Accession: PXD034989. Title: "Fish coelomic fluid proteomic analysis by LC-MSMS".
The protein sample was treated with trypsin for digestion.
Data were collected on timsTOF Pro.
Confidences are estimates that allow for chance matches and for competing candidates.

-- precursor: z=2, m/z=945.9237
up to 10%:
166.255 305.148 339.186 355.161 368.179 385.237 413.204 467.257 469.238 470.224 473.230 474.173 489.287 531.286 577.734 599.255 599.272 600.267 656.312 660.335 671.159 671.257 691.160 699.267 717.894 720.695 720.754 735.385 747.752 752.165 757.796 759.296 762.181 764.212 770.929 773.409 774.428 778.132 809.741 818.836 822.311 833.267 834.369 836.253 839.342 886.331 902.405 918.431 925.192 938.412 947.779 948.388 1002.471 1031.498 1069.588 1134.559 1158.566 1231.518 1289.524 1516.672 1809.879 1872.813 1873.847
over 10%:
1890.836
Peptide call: SPDLGEC(+57.02)TEELEQVER [probable, 90%]
Mods: carbamidomethylation on C7
Monoisotopic mass: 1889.8313 Da
Mass error: +0.8 ppm
Explained intensity: 50%
Bonds covered: 9 of 15
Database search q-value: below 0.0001
Precursor neutral mass: 1889.833 Da
Fragment annotation:
413.204,b4
470.224,b5
531.286,y4
599.272,b6
660.335,y5
759.296,b7
773.409,y6
902.405,y15++
1031.498,y8
1231.518,b11
1890.836,parent